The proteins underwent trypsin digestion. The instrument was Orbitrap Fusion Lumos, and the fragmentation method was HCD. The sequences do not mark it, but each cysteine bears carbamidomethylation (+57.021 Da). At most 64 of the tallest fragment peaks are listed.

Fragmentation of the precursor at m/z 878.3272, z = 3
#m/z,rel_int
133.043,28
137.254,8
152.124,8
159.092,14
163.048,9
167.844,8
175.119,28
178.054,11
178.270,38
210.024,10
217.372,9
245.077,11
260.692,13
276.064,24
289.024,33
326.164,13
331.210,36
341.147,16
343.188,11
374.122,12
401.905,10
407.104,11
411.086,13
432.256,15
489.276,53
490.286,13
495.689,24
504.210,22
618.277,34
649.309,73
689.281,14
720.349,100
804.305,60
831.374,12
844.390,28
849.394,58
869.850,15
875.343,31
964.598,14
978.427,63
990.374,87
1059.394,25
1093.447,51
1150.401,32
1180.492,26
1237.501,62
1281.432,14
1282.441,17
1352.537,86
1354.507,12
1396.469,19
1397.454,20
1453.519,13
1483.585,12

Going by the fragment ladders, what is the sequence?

Precursor m/z 878.3272, charge 3+, neutral mass 2631.960 Da.

y ladder from the C-terminus, baseline water + proton = 19.018:
y1 175.119: +156.101 = R
y(n) 331.210: +156.091 = a gap that fits R, or G + V (order open)
y(n) 432.256: +101.046 = T
y(n) 489.276: +57.020 = G
y(n) 649.309: +160.033 = C(+57.02)
y(n) 720.349: +71.040 = A
y(n) 849.394: +129.045 = E
y(n) 978.427: +129.033 = E
y(n) 1093.447: +115.020 = D
y(n) 1180.492: +87.045 = S
y(n) 1237.501: +57.009 = G
y(n) 1352.537: +115.036 = D
y(n) 1483.585: +131.048 = M
Gap from the last y ion to MH+: 1149.38 = an unresolved gap

b ladder (N-terminus first), start = proton (1.007):
b2 343.188: +342.181 = a gap that fits R + W (order open)
b(n) 689.281: +346.093 = a gap that fits C(+57.02) + W (order open)
b(n) 804.305: +115.024 = D
b(n) 875.343: +71.038 = A
b(n) 990.374: +115.031 = D
b(n) 1150.401: +160.027 = C(+57.02)
b(n) 1281.432: +131.031 = M
b(n) 1396.469: +115.037 = D

Combined: <gap 342.181><gap 346.093>DADCMDGSDEEACGT<gap 156.091>R. These steps give only the mass of each gap.

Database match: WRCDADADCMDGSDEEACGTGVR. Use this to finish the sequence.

342.181 Da is WR, whose residues add up to 342.180.
346.093 Da is C[Carbamidomethyl]DA, whose residues add up to 346.095.
156.091 Da is GV, whose residues add up to 156.090.
Peptide mass: 2631.968 Da (calculated).

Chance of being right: 0.98
Marked peaks: 175.119 [y1] | 331.210 [y3] | 432.256 [y4] | 489.276 [y5] | 649.309 [y6] | 720.349 [y7] | 849.394 [y8] | 978.427 [y9] | 1093.447 [y10] | 1180.492 [y11] | 1237.501 [y12] | 1352.537 [y13] | 1483.585 [y14] | 343.188 [b2] | 689.281 [b5] | 804.305 [b6] | 875.343 [b7] | 990.374 [b8] | 495.689 [b8 2+] | 1150.401 [b9] | 1281.432 [b10] | 1396.469 [b11] | 831.374 [y8-H2O] | 326.164 [b2-NH3] | 245.077 [int(DE)] | 276.064 [int(CD)] | 374.122 [int(DEE)] | 407.104 [int(DCM)] | 133.043 [Imm-C(cam)] | 159.092 [Imm-W] | 1282.441 [b10 iso1]